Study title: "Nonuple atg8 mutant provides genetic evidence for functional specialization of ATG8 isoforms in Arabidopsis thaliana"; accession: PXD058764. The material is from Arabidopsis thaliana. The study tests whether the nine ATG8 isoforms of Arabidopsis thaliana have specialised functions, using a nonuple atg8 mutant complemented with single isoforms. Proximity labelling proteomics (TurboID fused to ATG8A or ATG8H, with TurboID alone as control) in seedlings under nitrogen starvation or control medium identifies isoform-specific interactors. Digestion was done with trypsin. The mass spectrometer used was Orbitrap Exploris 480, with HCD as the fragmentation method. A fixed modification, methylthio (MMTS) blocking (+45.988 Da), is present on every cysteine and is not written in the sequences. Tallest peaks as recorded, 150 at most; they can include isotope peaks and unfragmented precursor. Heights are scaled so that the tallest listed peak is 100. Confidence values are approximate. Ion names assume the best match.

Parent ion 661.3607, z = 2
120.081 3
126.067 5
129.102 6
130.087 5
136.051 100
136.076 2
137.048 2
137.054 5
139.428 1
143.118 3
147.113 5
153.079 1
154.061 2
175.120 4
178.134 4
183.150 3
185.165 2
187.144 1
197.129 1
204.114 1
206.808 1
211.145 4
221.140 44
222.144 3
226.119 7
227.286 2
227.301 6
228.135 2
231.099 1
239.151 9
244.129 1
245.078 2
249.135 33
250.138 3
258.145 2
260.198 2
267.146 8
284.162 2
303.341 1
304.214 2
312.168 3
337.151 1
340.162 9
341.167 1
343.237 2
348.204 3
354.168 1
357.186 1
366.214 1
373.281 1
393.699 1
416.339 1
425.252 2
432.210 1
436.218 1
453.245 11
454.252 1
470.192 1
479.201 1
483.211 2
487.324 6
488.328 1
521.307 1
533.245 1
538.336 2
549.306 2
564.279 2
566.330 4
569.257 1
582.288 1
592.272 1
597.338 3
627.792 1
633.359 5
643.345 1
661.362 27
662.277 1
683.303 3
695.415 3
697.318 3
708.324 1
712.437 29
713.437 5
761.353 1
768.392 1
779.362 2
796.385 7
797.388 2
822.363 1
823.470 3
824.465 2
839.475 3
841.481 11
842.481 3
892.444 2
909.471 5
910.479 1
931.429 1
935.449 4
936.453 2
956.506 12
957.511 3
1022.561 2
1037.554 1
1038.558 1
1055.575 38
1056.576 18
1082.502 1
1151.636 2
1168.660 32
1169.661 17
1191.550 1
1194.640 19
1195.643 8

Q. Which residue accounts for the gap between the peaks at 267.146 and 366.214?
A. Subtraction gives 99.068, which matches the residue mass of valine (V) (99.068).

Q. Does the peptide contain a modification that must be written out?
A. Yes, it has oxidation on H1.

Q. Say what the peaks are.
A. y1 +K = 147.11; y2 +I = 260.20; y3 +L = 373.28; y4 +N = 487.32; y6 +PQ = 712.44; y7 +E = 841.48; y8 +D = 956.51; y9 +V = 1055.58; y10 +L = 1168.66; b2 +H(ox)L = 267.15; b3 +V = 366.21; b6++ +DEP = 354.17; y1-H2O = 129.10; y1-NH3 = 130.09; y6-NH3 = 695.42; y7-H2O = 823.47; y9-NH3 = 1038.56; y10-NH3 = 1151.64; b2-H2O = 249.14; b3-H2O = 348.20; b5-H2O = 592.27; b8-H2O = 931.43; a1 = 126.07; a2 = 239.15; precursor++ = 661.36; internal-PQ = 226.12; internal-NL = 228.14; internal-DE = 245.08; internal-PQN = 340.16; internal-PQNL = 453.25; internal-DEPQ = 470.19; internal-PQNLI = 566.33; b2-H2O 13C = 250.14; internal-PQN 13C = 341.17; internal-PQNL 13C = 454.25; y4 13C = 488.33; y6 13C = 713.44; y7 13C = 842.48; y8 13C = 957.51; y9 13C = 1056.58; y10 13C = 1169.66

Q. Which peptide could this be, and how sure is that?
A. H(ox)LVDEPQNLIK (fairly high, 90%)

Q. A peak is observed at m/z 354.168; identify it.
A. What appears at m/z 354.168 is b6++, namely the first 6 residues (HLVDEP), charge 2+.